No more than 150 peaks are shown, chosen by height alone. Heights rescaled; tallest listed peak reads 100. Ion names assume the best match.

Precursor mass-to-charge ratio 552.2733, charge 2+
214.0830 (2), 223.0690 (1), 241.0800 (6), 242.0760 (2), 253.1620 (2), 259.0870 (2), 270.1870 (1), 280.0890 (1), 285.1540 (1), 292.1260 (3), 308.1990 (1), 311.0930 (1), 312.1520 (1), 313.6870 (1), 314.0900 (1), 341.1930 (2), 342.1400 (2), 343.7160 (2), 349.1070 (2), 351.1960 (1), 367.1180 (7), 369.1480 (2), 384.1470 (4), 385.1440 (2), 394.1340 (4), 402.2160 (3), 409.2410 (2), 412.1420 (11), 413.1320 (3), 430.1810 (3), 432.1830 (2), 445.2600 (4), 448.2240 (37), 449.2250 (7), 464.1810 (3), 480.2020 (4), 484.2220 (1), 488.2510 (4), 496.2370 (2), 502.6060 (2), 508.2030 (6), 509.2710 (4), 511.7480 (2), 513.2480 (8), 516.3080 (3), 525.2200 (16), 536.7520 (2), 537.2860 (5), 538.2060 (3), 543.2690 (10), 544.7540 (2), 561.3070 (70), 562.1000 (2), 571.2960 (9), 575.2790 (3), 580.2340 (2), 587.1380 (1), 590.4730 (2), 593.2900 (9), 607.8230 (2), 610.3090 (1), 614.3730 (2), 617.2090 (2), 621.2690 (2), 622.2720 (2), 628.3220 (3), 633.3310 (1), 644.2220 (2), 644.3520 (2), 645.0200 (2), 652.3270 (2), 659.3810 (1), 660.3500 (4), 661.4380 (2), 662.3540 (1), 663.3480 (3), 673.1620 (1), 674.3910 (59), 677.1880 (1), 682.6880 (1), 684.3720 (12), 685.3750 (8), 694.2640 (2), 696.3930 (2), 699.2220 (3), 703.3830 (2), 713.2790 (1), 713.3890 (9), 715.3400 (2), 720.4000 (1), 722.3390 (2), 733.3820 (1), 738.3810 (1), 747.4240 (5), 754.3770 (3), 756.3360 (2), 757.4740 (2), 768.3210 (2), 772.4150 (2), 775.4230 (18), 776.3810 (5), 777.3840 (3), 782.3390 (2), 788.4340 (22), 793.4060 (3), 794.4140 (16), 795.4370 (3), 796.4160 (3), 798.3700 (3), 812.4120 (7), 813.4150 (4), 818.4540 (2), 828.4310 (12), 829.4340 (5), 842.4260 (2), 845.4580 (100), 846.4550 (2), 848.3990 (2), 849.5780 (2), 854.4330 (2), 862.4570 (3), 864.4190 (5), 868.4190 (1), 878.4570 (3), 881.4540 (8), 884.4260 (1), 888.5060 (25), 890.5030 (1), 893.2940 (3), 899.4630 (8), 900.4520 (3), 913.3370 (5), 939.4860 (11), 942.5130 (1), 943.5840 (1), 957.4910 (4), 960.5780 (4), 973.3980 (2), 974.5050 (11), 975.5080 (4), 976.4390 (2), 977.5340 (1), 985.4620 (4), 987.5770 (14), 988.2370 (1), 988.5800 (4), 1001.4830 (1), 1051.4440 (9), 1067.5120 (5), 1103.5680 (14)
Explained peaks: 241.0800 (b2-H2O), 259.0870 (b2), 270.1870 (int(LR)), 285.1540 (int(GNL)), 292.1260 (y2), 412.1420 (b4-H2O), 413.1320 (b4-NH3), 448.2240 (y3), 449.2250 (y3 M+1), 525.2200 (b5-H2O), 543.2690 (parent-H2O 2+), 561.3070 (y4), 674.3910 (y5), 788.4340 (y6), 794.4140 (b7-H2O), 812.4120 (b7), 813.4150 (b7 M+1), 828.4310 (y7-NH3), 829.4340 (y7-NH3 M+1), 845.4580 (y7), 846.4550 (y7 M+1), 881.4540 (b8-H2O), 899.4630 (b8), 900.4520 (b8 M+1), 957.4910 (y8-NH3), 974.5050 (y8), 975.5080 (y8 M+1)
Ranking:
1. EEGNLLRSW	secure, 99%
Modifications: none; Chemical formula: C48H74N14O16; Theoretical neutral mass: 1102.5407 Da; Precursor error: -7.9 ppm; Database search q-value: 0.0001; From protein: WD repeat- and FYVE domain-containing protein 4 (WDFY4, Q6ZS81); Taxon: Homo sapiens; Observed mass: 1102.532 Da; Residues the ladder does not order: none

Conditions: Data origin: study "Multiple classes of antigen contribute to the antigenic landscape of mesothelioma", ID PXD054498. This one is from Homo sapiens. Sample details: material: pleural effusion cells; clinical group: epithelioid malignant pleural mesothelioma; extract: HLA class I peptides (W6/32 immunoprecipitation). No protease digestion was performed before the peptides were measured. Instrument | Bruker Daltonics timsTOF series.